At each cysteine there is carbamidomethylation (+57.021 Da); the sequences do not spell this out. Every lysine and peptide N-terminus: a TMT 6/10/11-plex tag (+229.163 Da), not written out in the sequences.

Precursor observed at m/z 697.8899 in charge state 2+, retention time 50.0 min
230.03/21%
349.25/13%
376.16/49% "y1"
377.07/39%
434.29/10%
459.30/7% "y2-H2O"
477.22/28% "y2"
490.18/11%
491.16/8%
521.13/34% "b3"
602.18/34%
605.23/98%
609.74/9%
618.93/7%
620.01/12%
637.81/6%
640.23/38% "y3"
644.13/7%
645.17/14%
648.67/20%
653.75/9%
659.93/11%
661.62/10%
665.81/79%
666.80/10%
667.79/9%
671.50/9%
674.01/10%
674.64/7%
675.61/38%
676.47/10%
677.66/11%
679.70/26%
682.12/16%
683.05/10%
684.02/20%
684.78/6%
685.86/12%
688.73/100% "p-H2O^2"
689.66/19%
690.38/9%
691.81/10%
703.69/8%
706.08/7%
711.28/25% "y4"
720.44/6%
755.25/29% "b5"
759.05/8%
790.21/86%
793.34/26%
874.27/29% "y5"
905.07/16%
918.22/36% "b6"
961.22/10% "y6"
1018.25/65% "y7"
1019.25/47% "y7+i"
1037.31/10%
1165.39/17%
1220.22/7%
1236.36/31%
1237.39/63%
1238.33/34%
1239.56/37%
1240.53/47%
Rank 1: FGSYAYTK
Probability correct: 0.99
Modified residues: only the fixed ones; Chemical formula: C61[13C]8H101N11[15N]2O17; Theoretical neutral mass: 1393.7647 Da; Mass error: +0.4 ppm; Explained intensity: 32%; Bonds covered: 7 of 7; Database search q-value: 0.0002; Measured neutral mass: 1393.765 Da; Residues whose order the peaks leave open: none

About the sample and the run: This one is from Mus musculus. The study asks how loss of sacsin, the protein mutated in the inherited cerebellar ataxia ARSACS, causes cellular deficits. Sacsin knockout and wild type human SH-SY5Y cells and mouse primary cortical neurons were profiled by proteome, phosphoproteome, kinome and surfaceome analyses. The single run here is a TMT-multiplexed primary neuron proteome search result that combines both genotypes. The digesting enzyme was trypsin. The peptide ions were fragmented by CID. Fragment masses are of low resolution, good to about 0.5 m/z.